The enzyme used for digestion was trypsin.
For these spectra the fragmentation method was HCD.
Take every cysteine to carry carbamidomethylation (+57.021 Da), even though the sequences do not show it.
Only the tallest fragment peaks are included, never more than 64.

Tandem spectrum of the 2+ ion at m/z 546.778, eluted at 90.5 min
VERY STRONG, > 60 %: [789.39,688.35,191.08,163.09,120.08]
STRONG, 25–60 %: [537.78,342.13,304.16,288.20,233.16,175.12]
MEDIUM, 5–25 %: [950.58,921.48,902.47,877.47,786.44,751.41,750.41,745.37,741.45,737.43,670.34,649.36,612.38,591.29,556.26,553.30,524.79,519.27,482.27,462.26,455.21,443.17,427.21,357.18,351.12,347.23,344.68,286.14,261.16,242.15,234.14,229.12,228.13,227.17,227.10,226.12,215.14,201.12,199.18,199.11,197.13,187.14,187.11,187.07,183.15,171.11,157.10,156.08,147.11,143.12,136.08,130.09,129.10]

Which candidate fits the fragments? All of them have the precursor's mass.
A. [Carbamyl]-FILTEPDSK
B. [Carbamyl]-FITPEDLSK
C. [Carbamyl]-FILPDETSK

Result: B, [Carbamyl]-FITPEDLSK.

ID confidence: 99%
What each peak is:
m/z 688.35: y6
m/z 191.08: b1
m/z 120.08: Imm-F
m/z 789.39: y7
m/z 163.09: a1
m/z 537.78: parent-H2O(2+)
m/z 342.13: PED internal
m/z 304.16: b2
m/z 201.12: LS internal
m/z 129.10: y1-H2O
m/z 147.11: y1
m/z 462.26: y4
m/z 344.68: y6(2+)
m/z 171.11: TP-CO internal
m/z 902.47: y8
m/z 443.17: TPED internal
m/z 229.12: DL internal
m/z 215.14: IT internal
m/z 455.21: PEDL internal
m/z 130.09: y1-NH3
m/z 347.23: y3
m/z 591.29: y5
m/z 234.14: y2
m/z 187.14: IT-CO internal
m/z 199.11: TP internal
m/z 670.34: y6-H2O
m/z 197.13: IT-H2O internal
m/z 227.10: PE internal